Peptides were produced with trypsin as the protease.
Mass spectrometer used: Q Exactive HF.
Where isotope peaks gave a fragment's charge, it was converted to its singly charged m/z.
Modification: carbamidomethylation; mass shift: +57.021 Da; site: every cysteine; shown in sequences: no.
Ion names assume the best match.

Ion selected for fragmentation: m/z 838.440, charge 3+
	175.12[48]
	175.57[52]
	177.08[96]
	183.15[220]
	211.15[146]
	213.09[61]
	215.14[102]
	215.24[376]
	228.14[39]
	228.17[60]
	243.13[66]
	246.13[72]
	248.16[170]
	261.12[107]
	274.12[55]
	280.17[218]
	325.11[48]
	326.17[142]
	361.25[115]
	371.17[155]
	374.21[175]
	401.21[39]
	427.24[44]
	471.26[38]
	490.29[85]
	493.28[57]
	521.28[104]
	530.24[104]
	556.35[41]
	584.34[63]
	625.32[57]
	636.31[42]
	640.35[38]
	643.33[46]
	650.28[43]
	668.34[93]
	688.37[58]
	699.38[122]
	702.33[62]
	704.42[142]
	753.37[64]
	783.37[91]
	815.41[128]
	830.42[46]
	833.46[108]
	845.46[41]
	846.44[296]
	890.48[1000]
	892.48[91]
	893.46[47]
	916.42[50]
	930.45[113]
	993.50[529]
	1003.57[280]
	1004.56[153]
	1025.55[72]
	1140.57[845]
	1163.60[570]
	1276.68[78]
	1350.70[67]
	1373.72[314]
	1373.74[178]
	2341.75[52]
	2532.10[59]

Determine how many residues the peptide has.
Residue count: 21.

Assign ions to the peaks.
248.16 [y2]; 361.25 [y3]; 490.29 [y4]; 704.42 [y6]; 833.46 [y7]; 890.48 [y8]; 1003.57 [y9]; 1163.60 [y10]; 1276.68 [y11]; 1373.74 [y12]; 213.09 [b2]; 326.17 [b3]; 699.38 [b6]; 846.44 [b7]; 993.50 [b8]; 1140.57 [b9]; 1350.70 [b11]; 493.28 [y9-H2O++]; 183.15 [internal PL-CO]; 211.15 [internal PL]; 215.14 [internal TL]; 243.13 [internal LE]; 246.13 [internal LC-CO]; 261.12 [internal PY]; 274.12 [internal LC]; 371.17 [internal PLC]; 374.21 [internal LPY]; 401.21 [internal LGET]; 471.26 [internal PLPY]; 521.28 [internal PYIF]; 584.34 [internal PLPYI]; 668.34 [internal PYIFF]; 815.41 [internal PYIFFF]

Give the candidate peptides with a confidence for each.
DPLPYIFFFPLCLGETLEITK [very strong, 99%]

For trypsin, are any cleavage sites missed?
Zero.

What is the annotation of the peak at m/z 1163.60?
That peak, m/z 1163.60, is y10: the last 10 residues (CLGETLEITK), charge 1+.

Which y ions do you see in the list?
y2, y3, y4, y6, y7, y8, y9, y10, y11 and y12.

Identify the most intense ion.
m/z 890.48, ion y8, the last 8 residues (GETLEITK), charge 1+.